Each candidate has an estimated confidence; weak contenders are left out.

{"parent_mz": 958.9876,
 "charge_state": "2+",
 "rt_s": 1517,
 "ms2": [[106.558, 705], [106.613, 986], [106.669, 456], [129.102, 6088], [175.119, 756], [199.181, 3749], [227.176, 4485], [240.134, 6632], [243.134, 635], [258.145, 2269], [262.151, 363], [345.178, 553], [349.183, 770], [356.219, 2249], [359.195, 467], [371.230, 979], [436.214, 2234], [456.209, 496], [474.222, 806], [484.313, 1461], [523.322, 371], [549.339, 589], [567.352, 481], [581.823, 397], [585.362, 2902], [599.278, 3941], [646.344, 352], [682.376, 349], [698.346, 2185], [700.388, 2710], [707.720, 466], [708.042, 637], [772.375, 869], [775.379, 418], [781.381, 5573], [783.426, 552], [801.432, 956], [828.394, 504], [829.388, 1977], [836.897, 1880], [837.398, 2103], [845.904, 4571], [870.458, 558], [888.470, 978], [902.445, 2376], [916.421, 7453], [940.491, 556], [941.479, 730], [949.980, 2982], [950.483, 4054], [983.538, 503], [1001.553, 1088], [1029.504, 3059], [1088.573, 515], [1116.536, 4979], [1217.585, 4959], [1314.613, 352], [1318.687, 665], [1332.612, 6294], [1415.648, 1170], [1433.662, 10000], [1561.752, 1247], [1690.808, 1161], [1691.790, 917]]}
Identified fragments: y1 175.119; y2 262.151; y3 349.183; y4 436.214; y5 599.278; y6 698.346; y7 829.388; y8 916.421; y9 1029.504; y10 1116.536; y11 1217.585; y12 1332.612; y13 1433.662; y14 1561.752; y14++ 781.381; y15 1690.808; y15++ 845.904; y16++ 902.445; b2 227.176; b3 356.219; b4 484.313; b5 585.362; b6 700.388; b7 801.432; b8 888.470; b9 1001.553; b12 1318.687; y13-H2O 1415.648; y14-H2O++ 772.375; y15-H2O++ 836.897; b5-H2O 567.352; b6-H2O 682.376; b7-H2O 783.426; b8-H2O 870.458; b9-H2O 983.538; a2 199.181; prec-H2O++ 949.980; int EK-H2O 240.134; int LE 243.134; int EK 258.145; int KTD 345.178; int EKT 359.195; int LEK 371.230; int EKTD 474.222; y15-H2O++ isotope 837.398; prec-H2O++ isotope 950.483
Match: ILEKTDTSISMVYSSSR
Probability correct: 99%
Competing matches: -
Chemical formula: C81H137N21O30S | Calculated monoisotopic mass: 1915.9561 Da | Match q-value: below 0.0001 | Species: Cellulophaga lytica | Observed mass: 1915.961 Da | Order not fixed by the main ion series: none

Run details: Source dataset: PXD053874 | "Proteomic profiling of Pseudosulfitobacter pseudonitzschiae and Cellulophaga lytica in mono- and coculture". Organisms in this study: Cellulophaga lytica and Pseudosulfitobacter pseudonitzschiae. Conditions of this sample: material: cells from agar colonies; medium: RMAR agar (1.2% agar). Protein cleavage by trypsin. Precursors were fragmented using HCD; instrument: Orbitrap Exploris 480.